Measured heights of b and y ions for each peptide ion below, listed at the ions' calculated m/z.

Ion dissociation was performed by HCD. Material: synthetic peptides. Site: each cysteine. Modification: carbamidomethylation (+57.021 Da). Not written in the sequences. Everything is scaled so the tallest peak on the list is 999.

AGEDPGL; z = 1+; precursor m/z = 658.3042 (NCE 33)
129.066,20 <b2>
189.123,40 <y2>
258.108,50 <b3>
286.176,999 <y3>
373.135,90 <b4>
401.203,120 <y4>
470.188,50 <b5>
527.210,70 <b6>

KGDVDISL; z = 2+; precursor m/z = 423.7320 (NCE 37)
132.102,999 <y1>
186.124,50 <b2>
219.134,509 <y2>
301.151,320 <b3>
400.219,300 <b4>
515.246,909 <b5>
628.330,120 <b6>
715.362,20 <b7>

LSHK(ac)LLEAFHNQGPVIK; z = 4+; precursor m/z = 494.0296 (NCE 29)
147.113,350 <y1>
201.123,30 <b2>
254.648,90 <b4^2>
260.197,240 <y2>
311.190,140 <b5^2>
338.182,60 <b3>
359.265,20 <y3>
367.732,30 <b6^2>
432.253,20 <b7^2>
446.754,410 <y8^2>
451.582,20 <y12^3>
456.318,110 <y4>
487.593,20 <b12^3>
508.288,579 <b4>
513.340,190 <y5>
520.288,270 <y9^2>
555.806,549 <y10^2>
591.665,120 <y15^3>
620.328,999 <y11^2>
620.676,759 <y16^3>
621.372,939 <b5>
641.398,100 <y6>
676.870,370 <y12^2>
733.412,160 <y13^2>
734.456,110 <b6>
755.441,330 <y7>
759.397,150 <b13^2>
818.464,190 <y14^2>
857.457,60 <b15^2>
892.500,150 <y8>
1039.568,20 <y9>

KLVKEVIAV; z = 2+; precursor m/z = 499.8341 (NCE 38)
118.086,826 <y1>
189.123,999 <y2>
242.186,111 <b2>
299.700,37 <b5^2>
302.207,25 <y3>
341.255,358 <b3>
349.234,86 <b6^2>
405.776,12 <b7^2>
469.350,160 <b4>
598.392,197 <b5>
658.413,37 <y6>
697.461,444 <b6>
757.482,37 <y7>
810.545,197 <b7>
881.582,99 <b8>

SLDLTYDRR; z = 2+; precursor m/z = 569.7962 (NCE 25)
175.119,140 <y1>
201.123,60 <b2>
316.150,190 <b3>
331.220,709 <y2>
355.683,40 <y5^2>
412.225,999 <y6^2>
429.234,60 <b4>
446.247,60 <y3>
469.738,140 <y7^2>
526.280,20 <y8^2>
530.282,120 <b5>
609.310,30 <y4>
710.358,30 <y5>
808.372,220 <b7>
938.469,30 <y7>
964.473,70 <b8>

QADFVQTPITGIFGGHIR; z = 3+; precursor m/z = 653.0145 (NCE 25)
175.119,48 <y1>
200.103,156 <b2>
270.156,36 <y5^2>
288.203,36 <y2>
315.130,96 <b3>
343.690,205 <y6^2>
400.232,48 <y7^2>
428.743,84 <y8^2>
462.198,84 <b4>
479.267,229 <y9^2>
482.283,96 <y4>
539.305,493 <y5>
561.267,120 <b5>
584.335,999 <y11^2>
634.859,590 <y12^2>
686.373,746 <y6>
689.325,96 <b6>
698.888,541 <y13^2>
748.423,289 <y14^2>
790.373,156 <b7>
799.457,108 <y7>
821.957,108 <y15^2>
856.479,421 <y8>
879.470,193 <y16^2>
914.989,36 <y17^2>
957.526,481 <y9>
1000.510,48 <b9>
1070.611,72 <y10>
1158.579,84 <b11>
1167.663,325 <y11>
1268.711,60 <y12>
1271.663,24 <b12>

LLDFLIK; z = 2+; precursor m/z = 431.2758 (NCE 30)
147.113,100 <y1>
227.175,170 <b2>
260.197,240 <y2>
342.202,50 <b3>
373.281,90 <y3>
489.271,170 <b4>
520.349,180 <y4>
602.355,50 <b5>
635.376,999 <y5>
748.460,629 <y6>

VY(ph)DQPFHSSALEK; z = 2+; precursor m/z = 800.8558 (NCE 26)
147.113,200 <y1>
276.155,200 <y2>
343.105,260 <b2>
389.239,110 <y3>
458.132,420 <b3>
460.277,40 <y4>
508.264,40 <y9^2>
547.309,80 <y5>
572.293,50 <y10^2>
586.191,430 <b4>
606.740,60 <b10^2>
629.807,210 <y11^2>
634.341,240 <y6>
663.282,30 <b11^2>
683.244,30 <b5>
727.803,50 <b12^2>
751.322,220 <y12^2>
771.400,210 <y7>
830.312,60 <b6>
918.468,80 <y8>
967.371,140 <b7>
1015.521,999 <y9>
1054.403,50 <b8>
1141.435,10 <b9>
1143.579,100 <y10>
1212.472,80 <b10>
1258.606,130 <y11>
1325.556,180 <b11>
1454.599,200 <b12>